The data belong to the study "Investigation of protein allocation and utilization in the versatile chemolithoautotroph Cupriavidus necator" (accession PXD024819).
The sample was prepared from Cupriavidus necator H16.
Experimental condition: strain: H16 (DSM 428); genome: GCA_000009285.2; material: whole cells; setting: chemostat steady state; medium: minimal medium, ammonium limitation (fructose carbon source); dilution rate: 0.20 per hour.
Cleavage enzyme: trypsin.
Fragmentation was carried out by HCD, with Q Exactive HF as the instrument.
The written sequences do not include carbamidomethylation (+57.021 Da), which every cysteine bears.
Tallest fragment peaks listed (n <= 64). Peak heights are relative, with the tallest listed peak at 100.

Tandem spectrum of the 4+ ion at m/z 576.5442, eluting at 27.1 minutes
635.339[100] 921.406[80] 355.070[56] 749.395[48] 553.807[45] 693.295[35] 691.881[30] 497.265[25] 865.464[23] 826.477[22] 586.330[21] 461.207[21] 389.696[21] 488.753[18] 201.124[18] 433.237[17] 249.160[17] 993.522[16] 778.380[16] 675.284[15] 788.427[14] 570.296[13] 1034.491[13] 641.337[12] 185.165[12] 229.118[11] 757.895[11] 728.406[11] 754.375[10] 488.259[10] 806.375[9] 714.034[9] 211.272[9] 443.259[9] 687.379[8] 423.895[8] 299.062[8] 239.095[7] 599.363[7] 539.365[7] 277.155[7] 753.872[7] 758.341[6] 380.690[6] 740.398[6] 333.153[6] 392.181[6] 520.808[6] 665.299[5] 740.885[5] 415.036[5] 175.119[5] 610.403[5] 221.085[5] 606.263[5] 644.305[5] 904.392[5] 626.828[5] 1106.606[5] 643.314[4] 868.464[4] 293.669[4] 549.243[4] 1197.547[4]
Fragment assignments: {"y5": 443.259, "y6 +R": 599.363, "y7 +E": 728.406, "y8 +H": 865.464, "y8++": 433.237, "y9 +Q": 993.522, "y9++": 497.265, "y10 +I": 1106.606, "y10++": 553.807, "y11++ +Y": 635.339, "y11+++": 423.895, "y12++ +I": 691.881, "y13++ +D": 749.395, "y19+++": 714.034, "b4": 549.243, "b5 +G": 606.263, "b6 +S": 693.295, "b7 +L": 806.375, "b8 +D": 921.406, "b8++": 461.207, "b9 +I": 1034.491, "b10 +Y": 1197.547, "y2-NH3": 201.124, "y9-H2O++": 488.259, "y9-NH3++": 488.753, "y11-NH3++": 626.828, "y13-NH3++": 740.885, "b6-H2O": 675.284, "a6": 665.299, "a7": 778.380, "LD internal": 229.118, "IY-CO internal": 249.160, "IY internal": 277.155, "DIY internal": 392.181}
Leading candidate: YNRDGSLDIYIQHERPAGAK (0.99)
Modifications: none | Formula: C100H155N31O32 | Error: +1.0 ppm | Share of listed intensity explained: 68% | Cleavages seen: 13 of 19 | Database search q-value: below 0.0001 | Source protein: DUF1254 domain-containing protein (H16_B1582, Q0K0V5) | Species: Cupriavidus necator | Precursor neutral mass: 2302.148 Da
Probable co-eluting peptide: RVIAVATDITTPEGRK, 3+, precursor 576.33. Ions: b5 539.365, y5 586.330, b6 610.403, y6 687.379, y7 788.427, b8 826.477